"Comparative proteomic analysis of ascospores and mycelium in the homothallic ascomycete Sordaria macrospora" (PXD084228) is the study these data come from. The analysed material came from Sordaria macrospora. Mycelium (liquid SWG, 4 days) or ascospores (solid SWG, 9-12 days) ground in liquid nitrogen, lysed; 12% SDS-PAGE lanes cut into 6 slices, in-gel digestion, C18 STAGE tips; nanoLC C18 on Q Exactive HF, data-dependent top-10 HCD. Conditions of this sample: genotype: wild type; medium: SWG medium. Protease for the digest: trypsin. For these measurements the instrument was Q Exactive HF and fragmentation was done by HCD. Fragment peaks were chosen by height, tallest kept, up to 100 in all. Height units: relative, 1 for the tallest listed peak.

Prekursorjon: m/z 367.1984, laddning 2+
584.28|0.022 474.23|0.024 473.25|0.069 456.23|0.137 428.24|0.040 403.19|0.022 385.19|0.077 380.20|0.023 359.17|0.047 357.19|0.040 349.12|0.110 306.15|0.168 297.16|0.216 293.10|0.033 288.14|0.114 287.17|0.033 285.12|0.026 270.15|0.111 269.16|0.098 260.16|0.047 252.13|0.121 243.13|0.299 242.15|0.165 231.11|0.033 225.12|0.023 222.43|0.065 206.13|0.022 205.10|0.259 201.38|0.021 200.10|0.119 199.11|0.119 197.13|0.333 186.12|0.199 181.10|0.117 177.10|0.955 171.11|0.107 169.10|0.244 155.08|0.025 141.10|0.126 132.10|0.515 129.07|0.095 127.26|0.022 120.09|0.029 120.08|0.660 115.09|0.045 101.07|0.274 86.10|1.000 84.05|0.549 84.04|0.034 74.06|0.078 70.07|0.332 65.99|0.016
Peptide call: GFTPAQL (95%)
Molecular formula: C34H52N8O10
Precursor error: +2.2 ppm
Share of listed intensity explained: 83%
Backbone bonds with an ion: 5 of 6
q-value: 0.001
Termini: one end was not made by the enzyme
Residues the ladder does not order: G1-F2
Marked peaks: y1 = 132.10, y2 = 260.16, y4 = 428.24, b2 = 205.10, b3 = 306.15, b4 = 403.19, b5 = 474.23, y2-H2O = 242.15, y2-NH3 = 243.13, b3-H2O = 288.14, b4-H2O = 385.19, b5-H2O = 456.23, b6-H2O = 584.28, a2 = 177.10, internal PA-CO = 141.10, internal PA = 169.10, internal TP-CO = 171.11, internal TP-H2O = 181.10, internal TP = 199.11, internal AQ = 200.10, internal TPA-H2O = 252.13, internal TPA = 270.15, internal PAQ = 297.16, imm. P = 70.07, imm. T = 74.06, imm. Q-NH3 = 84.05, imm. L/I = 86.10, imm. Q = 101.07, imm. F = 120.08